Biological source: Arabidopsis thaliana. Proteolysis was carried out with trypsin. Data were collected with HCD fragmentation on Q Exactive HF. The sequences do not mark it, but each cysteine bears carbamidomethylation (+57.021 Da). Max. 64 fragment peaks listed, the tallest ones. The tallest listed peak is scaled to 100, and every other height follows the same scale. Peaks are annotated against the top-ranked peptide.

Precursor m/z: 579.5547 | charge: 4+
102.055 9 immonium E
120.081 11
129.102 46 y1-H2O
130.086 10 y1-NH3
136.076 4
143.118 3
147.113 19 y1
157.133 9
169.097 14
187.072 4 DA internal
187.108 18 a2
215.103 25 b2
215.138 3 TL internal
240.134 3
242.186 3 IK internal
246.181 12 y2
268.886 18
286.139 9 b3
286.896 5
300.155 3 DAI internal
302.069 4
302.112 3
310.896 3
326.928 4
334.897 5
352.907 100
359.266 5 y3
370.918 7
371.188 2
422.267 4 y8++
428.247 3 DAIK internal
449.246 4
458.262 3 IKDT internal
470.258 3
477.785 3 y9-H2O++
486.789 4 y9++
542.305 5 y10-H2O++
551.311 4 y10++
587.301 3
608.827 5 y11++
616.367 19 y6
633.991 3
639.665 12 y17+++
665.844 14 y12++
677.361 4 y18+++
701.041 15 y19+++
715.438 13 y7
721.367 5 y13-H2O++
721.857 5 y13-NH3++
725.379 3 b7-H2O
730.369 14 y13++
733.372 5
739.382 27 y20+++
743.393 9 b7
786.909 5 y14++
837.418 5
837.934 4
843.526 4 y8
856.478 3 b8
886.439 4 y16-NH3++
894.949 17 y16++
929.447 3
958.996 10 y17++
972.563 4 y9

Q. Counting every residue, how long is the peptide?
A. It has 21 residues.

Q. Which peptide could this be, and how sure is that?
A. VDAIKDTLENDEEKVGAEIVK (prob. 0.99)

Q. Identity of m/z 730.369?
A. The peak at m/z 730.369 is y13++: the last 13 residues (ENDEEKVGAEIVK), charge 2+.